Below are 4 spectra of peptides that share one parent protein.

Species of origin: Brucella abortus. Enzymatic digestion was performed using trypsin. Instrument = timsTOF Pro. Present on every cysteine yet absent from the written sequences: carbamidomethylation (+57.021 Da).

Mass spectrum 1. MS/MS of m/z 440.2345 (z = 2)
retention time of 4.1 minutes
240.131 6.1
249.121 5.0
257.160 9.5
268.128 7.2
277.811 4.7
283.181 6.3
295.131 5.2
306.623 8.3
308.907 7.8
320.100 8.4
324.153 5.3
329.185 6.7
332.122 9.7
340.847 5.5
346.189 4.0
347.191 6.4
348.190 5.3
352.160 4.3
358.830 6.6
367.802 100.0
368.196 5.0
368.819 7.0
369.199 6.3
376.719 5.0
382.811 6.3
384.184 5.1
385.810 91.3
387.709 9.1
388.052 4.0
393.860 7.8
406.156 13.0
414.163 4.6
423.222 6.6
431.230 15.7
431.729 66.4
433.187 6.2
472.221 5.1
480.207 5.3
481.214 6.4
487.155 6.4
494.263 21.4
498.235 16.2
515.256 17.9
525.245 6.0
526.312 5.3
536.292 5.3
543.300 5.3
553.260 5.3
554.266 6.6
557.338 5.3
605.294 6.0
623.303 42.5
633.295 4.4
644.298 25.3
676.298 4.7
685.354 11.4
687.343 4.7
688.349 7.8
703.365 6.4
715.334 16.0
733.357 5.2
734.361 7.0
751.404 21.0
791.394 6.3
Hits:
- QKEFEAK: 99%
Marked peaks:
- b2-NH3, 240.131
- b2, 257.160
- y3-H2O, 329.185
- y3, 347.191
- b3-H2O, 368.196
- p-H2O++, 431.230
- y4, 494.263
- b4-H2O, 515.256
- y5-H2O, 605.294
- y5, 623.303
- b5-H2O, 644.298
- b6-H2O, 715.334
- b6, 733.357
- y6-NH3, 734.361
- y6, 751.404

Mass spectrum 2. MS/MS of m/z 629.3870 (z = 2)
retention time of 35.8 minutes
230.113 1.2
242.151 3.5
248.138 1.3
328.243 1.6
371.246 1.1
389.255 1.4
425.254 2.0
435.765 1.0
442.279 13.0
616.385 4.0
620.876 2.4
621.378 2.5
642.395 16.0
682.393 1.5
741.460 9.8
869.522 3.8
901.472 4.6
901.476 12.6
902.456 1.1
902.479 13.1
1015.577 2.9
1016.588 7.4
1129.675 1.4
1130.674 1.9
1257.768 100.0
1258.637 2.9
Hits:
- KIFQVTVPIGR: 99%
Marked peaks:
- b3-H2O, 371.246
- b3, 389.255
- y4-NH3, 425.254
- y4, 442.279
- b5, 616.385
- p-NH3++, 620.876
- p-NH3++ iso1, 621.378
- y6, 642.395
- y7, 741.460
- y8, 869.522
- y9, 1016.588
- y10, 1129.675
- y10 iso1, 1130.674
- p, 1257.768

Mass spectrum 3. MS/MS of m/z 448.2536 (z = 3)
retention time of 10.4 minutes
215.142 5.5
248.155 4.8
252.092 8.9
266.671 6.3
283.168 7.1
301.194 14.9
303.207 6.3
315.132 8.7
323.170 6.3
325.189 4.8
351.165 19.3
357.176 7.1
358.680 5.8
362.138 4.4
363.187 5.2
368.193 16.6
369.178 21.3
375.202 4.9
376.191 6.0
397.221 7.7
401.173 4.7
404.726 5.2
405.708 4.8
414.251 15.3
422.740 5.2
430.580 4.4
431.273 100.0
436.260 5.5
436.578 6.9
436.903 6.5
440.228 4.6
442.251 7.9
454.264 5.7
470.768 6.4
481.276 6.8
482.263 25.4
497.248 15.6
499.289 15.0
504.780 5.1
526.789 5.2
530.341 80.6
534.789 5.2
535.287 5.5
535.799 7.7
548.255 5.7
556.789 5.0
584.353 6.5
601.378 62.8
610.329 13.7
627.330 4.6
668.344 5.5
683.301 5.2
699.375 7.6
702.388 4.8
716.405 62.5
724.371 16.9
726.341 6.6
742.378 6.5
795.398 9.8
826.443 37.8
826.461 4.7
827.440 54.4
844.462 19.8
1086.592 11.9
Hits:
- QKELQDAVQKR: 99%
Marked peaks:
- y5++, 301.194
- internal QDA, 315.132
- internal LQD, 357.176
- b3-H2O, 368.193
- b3-NH3, 369.178
- y3-NH3, 414.251
- y7++, 422.740
- y3, 431.273
- p-H2O+++, 442.251
- y8-NH3++, 470.768
- b4-H2O, 481.276
- b4-NH3, 482.263
- b4, 499.289
- y4, 530.341
- y9-H2O++, 534.789
- y9-NH3++, 535.287
- y5-NH3, 584.353
- y5, 601.378
- y6-NH3, 699.375
- y6, 716.405
- b6-H2O, 724.371
- b6, 742.378
- b7-H2O, 795.398
- y7-H2O, 826.461
- y7-NH3, 827.440
- y7, 844.462
- y9, 1086.592

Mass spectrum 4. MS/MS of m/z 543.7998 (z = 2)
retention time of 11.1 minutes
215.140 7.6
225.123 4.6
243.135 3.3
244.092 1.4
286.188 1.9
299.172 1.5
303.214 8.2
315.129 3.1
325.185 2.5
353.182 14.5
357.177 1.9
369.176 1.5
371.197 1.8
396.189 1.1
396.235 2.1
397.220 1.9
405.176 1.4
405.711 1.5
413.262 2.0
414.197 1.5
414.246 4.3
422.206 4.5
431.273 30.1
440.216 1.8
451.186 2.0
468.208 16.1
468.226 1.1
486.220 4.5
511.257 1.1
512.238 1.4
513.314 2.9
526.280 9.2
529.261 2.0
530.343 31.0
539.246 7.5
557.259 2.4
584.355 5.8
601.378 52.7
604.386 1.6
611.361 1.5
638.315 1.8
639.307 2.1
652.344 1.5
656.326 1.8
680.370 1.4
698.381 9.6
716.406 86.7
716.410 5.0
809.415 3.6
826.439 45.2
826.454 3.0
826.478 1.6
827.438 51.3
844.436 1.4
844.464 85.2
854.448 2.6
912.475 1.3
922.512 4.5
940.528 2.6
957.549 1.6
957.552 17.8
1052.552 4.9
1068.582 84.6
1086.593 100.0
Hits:
- ELQDAVQKR: 99%
Marked peaks:
- a2, 215.140
- b2-H2O, 225.123
- b2, 243.135
- internal QD, 244.092
- y2-NH3, 286.188
- internal AVQ, 299.172
- y2, 303.214
- internal QDA, 315.129
- b3-H2O, 353.182
- internal LQD, 357.177
- b3, 371.197
- y3-H2O, 413.262
- internal QDAV, 414.197
- y3-NH3, 414.246
- y3, 431.273
- b4-H2O, 468.208
- b4, 486.220
- y4-NH3, 513.314
- a5, 529.261
- y4, 530.343
- b5-H2O, 539.246
- b5, 557.259
- y5-NH3, 584.355
- y5, 601.378
- b6-H2O, 638.315
- b6, 656.326
- y6, 716.406
- y7-H2O, 826.454
- y7-NH3, 827.438
- y7, 844.464
- b8, 912.475
- y8-NH3, 940.528
- y8, 957.549
- p, 1086.593

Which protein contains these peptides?
Invasion associated locus B family protein (BruAb2_0649, Q577X4).

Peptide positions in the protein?
KIFQVTVPIGR (78-88), QKELQDAVQKR (175-185), ELQDAVQKR (177-185), QKEFEAK (186-192).

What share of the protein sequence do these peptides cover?
covered=29; length=205 residues; coverage=14%